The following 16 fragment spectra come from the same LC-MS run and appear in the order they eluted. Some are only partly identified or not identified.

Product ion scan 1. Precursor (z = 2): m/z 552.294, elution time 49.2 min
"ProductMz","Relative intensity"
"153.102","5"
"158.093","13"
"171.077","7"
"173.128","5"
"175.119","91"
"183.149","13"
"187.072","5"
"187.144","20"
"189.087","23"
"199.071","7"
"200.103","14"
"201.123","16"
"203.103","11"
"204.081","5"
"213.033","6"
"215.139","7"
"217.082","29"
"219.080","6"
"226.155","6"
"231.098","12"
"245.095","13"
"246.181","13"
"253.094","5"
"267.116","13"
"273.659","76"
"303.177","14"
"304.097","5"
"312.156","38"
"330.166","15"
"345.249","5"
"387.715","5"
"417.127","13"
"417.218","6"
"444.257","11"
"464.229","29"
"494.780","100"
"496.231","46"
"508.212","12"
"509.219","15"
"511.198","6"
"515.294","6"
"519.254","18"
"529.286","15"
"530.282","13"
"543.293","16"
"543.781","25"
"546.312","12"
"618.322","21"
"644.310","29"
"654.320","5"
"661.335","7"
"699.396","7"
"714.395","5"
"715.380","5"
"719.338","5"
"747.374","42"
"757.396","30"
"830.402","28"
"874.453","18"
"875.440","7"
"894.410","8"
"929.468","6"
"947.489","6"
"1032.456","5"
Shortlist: {"DTLLDNTRR": 0.95}
Ions assigned:
y8^2+ 494.78
y1 175.12
y4^2+ 273.66
b3-H2O 312.16
y6-NH3 757.40
y5-NH3 644.31
b2 217.08
p-NH3^2+ 543.78
a2 189.09
int. TL-CO 187.14
p-H2O^2+ 543.29
b3 330.17
y4-NH3 529.29
y1-NH3 158.09
y4 546.31
y7^2+ 444.26
b2-H2O 199.07
y5 661.34
int. TL 215.14
b8 929.47
y6^2+ 387.72

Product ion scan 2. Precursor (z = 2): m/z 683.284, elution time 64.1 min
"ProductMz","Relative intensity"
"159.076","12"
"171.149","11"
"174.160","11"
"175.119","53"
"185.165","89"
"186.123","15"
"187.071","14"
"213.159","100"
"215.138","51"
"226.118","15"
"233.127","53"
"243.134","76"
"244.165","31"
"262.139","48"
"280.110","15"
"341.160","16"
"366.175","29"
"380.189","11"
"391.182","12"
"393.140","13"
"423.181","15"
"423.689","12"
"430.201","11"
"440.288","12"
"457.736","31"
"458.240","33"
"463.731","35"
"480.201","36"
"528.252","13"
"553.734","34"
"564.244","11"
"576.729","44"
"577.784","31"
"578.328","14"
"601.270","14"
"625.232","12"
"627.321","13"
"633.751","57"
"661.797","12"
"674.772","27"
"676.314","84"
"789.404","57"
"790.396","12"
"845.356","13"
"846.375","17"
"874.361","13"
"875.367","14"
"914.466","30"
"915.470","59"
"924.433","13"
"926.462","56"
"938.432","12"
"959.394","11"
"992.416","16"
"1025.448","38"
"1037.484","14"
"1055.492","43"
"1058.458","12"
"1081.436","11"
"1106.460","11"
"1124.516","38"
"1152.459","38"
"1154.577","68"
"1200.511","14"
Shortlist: unknown
Seems to contain ions of: IVVEHLGVEEDK/2 at m/z 683.86, with b2 213.16, y2 262.14, y3 391.18, b5 578.33, y6 676.31, y7 789.40, y8 926.46, y10 1154.58

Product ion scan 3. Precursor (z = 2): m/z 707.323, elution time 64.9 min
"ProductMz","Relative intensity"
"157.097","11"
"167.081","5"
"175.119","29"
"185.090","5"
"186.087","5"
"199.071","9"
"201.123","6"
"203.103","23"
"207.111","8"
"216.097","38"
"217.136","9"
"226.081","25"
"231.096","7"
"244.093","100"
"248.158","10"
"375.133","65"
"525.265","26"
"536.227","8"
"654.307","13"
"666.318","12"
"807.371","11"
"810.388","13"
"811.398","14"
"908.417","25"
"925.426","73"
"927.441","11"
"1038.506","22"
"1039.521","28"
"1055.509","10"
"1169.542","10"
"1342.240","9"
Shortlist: no peptide assigned

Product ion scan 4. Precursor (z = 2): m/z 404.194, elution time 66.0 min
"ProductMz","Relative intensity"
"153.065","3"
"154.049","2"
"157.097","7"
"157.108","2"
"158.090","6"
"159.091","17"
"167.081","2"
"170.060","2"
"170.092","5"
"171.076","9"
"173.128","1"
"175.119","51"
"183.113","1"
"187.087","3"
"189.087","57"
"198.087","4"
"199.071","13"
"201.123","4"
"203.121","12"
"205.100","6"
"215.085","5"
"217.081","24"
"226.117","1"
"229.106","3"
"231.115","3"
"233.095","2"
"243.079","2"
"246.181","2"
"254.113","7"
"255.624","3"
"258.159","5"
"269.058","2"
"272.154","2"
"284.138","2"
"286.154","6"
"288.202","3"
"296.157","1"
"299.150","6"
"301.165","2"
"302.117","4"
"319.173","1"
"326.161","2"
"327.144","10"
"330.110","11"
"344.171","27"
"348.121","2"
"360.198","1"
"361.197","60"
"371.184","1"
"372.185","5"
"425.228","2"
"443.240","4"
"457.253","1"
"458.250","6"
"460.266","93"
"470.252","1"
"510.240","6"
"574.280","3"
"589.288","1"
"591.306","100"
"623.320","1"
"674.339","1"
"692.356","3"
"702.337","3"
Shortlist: no peptide assigned

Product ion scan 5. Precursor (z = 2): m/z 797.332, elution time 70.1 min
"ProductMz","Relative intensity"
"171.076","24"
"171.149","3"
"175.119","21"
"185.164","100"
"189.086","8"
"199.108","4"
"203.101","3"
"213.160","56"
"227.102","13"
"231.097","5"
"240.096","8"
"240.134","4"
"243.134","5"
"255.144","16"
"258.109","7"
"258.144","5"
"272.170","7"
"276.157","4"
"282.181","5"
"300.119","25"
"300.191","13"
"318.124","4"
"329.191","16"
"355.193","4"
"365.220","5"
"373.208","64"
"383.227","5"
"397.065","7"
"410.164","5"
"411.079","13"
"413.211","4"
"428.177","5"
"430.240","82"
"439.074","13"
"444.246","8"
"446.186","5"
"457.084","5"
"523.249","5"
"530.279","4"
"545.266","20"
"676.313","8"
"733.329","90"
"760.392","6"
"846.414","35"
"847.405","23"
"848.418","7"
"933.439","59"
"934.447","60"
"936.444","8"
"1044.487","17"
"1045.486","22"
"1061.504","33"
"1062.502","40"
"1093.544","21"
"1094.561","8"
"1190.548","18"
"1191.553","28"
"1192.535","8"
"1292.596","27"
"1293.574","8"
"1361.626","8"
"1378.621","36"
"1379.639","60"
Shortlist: none found
Seems to contain ions of: LVSTEQSLGMDTGPR/2 at m/z 795.89, with y1 175.12, b2 213.16, y2 272.17, b3 300.19, y3 329.19, y4 430.24, b5 530.28, y5 545.27, y6 676.31, y7 733.33, y8 846.41, y10 1061.50, y11 1190.55, y13 1378.62

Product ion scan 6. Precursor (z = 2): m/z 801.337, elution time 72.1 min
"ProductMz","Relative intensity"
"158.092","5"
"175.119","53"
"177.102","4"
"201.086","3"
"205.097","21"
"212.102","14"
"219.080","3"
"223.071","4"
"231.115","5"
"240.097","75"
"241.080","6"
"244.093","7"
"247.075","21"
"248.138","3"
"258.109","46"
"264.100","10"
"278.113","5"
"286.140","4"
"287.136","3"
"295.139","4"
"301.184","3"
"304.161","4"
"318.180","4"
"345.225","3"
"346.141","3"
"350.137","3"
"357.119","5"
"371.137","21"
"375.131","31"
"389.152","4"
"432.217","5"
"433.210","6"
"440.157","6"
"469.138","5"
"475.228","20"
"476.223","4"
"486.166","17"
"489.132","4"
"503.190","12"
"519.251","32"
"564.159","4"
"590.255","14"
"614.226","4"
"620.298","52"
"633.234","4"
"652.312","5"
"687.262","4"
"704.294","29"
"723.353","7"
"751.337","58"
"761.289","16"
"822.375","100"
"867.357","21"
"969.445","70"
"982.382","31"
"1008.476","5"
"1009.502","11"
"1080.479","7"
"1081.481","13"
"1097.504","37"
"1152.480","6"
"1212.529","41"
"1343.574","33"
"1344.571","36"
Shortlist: unassigned
Seems to contain ions of: EQMDQFAMTSQER/2 at m/z 800.84, with y1 175.12, b2 258.11, y2 304.16, b3 389.15, y3 432.22, y4 519.25, y5 620.30, y6 751.34, y7 822.38, y8 969.45, y9 1097.50, y10 1212.53, y11 1343.57

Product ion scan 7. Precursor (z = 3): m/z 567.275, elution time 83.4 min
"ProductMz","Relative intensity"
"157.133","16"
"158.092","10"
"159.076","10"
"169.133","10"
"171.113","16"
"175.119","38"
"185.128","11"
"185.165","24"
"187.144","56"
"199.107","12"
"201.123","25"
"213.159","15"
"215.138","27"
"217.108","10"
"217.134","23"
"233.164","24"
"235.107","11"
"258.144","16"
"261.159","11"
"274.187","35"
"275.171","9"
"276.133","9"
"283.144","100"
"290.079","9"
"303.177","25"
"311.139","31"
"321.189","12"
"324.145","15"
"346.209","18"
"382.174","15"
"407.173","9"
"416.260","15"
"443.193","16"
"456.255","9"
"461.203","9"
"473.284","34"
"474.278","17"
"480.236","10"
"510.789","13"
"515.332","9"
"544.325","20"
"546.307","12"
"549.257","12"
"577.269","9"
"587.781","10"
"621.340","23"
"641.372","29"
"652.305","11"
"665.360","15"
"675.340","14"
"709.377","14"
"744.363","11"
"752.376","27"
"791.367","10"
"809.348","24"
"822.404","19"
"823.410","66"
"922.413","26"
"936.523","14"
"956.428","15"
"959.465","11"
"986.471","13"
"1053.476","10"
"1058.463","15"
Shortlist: no peptide assigned

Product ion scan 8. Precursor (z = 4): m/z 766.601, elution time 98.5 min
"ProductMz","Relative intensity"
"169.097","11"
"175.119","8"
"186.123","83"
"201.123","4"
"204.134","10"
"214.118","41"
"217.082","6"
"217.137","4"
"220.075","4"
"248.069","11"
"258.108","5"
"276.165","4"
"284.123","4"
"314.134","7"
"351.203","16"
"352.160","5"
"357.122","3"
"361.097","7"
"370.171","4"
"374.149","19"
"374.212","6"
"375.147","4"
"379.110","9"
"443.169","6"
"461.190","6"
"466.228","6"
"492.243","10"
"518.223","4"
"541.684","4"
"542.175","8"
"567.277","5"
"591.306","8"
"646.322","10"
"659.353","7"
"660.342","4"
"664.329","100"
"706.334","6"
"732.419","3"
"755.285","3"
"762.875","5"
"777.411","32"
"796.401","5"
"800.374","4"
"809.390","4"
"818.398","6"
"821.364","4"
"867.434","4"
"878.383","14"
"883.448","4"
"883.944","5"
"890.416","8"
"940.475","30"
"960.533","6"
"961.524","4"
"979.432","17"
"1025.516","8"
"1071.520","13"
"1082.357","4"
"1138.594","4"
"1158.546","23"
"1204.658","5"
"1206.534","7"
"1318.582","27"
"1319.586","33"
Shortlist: unidentified
Seems to contain ions of: TDIAFDHYVSGITGDDVSETR/3 at m/z 766.69, with y1 175.12, b2 217.08, y2 276.17, y4 492.24, y5 591.31, y6 706.33, y7 821.36, y8 878.38, y9 979.43

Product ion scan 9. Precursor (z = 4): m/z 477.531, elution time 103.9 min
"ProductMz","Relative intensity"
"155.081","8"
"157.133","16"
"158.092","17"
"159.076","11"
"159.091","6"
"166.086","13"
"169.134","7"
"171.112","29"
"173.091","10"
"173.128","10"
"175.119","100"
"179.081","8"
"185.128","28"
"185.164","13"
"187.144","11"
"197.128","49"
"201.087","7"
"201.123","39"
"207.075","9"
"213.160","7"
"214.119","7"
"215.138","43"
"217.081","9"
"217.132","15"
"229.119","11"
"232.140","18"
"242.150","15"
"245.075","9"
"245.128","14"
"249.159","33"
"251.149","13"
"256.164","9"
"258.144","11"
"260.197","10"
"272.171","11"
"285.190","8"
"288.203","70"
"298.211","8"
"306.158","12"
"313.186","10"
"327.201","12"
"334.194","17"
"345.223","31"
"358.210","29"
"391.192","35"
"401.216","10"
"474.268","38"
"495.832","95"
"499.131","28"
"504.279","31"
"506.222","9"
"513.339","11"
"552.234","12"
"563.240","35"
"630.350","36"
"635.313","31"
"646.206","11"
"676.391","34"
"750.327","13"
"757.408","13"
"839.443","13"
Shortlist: no reliable match

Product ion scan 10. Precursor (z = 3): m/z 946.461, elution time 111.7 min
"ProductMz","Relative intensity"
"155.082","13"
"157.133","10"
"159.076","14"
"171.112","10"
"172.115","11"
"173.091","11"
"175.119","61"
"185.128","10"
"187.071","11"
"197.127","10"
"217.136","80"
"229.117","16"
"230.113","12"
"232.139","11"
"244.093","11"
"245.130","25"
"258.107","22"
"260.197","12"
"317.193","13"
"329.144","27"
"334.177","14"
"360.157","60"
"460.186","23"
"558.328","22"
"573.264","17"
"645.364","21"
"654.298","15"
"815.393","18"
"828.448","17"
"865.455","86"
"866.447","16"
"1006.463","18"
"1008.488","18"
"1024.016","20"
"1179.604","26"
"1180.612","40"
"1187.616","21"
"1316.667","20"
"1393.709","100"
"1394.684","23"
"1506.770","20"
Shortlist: unassigned

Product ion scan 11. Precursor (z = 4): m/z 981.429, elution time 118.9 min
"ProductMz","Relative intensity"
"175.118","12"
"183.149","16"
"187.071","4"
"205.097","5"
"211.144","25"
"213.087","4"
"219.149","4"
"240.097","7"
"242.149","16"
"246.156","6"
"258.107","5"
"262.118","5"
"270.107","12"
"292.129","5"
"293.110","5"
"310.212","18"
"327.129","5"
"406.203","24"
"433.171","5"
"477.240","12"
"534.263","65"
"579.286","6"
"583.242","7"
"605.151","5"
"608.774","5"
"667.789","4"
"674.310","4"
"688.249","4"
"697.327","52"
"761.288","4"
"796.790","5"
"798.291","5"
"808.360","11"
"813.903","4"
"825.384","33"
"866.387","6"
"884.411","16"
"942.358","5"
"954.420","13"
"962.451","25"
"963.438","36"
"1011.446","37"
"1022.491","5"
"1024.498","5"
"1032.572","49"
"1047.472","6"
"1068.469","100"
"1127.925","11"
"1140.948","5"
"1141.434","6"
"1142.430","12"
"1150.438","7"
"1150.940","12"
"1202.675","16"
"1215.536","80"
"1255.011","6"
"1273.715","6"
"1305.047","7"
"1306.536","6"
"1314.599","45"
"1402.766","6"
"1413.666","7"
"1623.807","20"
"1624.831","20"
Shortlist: not identified

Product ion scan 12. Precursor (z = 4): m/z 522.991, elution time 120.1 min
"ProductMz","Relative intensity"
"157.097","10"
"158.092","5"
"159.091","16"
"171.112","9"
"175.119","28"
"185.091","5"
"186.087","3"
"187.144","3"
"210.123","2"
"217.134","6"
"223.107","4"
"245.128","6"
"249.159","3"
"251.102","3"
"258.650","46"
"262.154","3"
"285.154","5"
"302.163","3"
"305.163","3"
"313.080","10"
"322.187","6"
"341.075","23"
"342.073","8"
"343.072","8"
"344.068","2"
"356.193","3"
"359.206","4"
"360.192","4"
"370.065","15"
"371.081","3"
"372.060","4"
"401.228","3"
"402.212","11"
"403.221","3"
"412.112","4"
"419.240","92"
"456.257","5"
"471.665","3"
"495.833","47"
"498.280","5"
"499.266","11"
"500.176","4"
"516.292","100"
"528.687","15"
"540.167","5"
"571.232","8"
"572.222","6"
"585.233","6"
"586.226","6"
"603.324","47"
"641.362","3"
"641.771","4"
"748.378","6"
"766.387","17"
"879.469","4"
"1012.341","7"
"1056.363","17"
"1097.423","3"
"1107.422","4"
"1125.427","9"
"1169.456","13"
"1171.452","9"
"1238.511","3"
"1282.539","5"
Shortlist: none found

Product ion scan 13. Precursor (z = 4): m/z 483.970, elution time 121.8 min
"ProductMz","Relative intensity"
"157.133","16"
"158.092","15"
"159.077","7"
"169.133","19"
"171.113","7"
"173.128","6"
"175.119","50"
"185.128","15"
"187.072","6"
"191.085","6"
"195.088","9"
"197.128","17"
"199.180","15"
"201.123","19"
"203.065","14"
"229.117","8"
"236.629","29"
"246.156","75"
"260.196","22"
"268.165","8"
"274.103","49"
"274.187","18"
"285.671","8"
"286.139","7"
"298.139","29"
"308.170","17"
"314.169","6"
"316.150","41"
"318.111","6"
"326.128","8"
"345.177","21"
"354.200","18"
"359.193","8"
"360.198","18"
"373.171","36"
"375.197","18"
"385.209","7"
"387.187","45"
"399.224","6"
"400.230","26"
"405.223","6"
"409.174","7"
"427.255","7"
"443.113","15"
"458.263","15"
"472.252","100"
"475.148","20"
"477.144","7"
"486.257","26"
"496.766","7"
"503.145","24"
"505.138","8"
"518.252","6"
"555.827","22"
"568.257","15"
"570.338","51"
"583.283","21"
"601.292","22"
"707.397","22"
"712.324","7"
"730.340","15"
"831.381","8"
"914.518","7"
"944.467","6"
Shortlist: unknown

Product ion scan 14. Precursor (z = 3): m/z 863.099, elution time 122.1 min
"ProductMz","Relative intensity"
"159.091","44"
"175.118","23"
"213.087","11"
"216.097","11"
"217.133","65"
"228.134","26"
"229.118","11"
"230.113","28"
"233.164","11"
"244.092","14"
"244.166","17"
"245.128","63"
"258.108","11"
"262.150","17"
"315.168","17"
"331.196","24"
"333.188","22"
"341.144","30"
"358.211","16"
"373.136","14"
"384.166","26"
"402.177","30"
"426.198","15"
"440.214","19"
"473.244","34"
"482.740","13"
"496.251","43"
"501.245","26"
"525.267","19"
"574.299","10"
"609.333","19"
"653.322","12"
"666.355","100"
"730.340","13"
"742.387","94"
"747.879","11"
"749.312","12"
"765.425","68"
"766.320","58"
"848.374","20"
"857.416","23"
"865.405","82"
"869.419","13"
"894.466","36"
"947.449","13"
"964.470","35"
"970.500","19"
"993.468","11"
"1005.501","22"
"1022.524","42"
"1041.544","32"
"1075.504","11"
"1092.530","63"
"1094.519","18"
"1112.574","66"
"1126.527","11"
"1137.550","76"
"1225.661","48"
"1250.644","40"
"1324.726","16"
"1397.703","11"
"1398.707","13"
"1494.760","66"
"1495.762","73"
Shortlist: unknown
Seems to contain ions of: VPDQPDNVVQPFIDQEVGLYASR/3 at m/z 862.77, with y1 175.12, y2 262.15, y3 333.19, b4 440.21, y4 496.25, y5 609.33, y6 666.36, y7 765.43, b8 865.41, y8 894.47, b9 964.47, y9 1022.52, b10 1092.53, y10 1137.55, y11 1250.64, y12 1397.70, y13 1494.76

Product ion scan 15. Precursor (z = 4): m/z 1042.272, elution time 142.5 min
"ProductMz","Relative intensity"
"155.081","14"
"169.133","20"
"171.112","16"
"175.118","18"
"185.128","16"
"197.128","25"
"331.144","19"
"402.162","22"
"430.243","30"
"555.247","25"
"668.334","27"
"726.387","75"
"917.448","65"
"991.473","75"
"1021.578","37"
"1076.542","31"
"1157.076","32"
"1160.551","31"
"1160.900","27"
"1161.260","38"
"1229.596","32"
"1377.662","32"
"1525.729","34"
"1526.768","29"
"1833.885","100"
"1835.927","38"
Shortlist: none found

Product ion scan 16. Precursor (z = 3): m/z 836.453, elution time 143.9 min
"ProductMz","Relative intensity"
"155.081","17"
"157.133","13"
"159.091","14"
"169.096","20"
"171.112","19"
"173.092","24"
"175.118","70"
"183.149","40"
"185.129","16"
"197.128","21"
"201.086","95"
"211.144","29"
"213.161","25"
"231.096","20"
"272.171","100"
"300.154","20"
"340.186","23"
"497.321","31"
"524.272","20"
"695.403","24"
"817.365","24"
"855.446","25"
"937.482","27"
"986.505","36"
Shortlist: no peptide assigned

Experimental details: The study's record names Alteromonas macleodii and Ruegeria pomeroyi DSS-3. Conditions of this sample: strain: DSS-3; material: cells; medium: acetate. The digest was prepared with trypsin. Spectra from Orbitrap Fusion.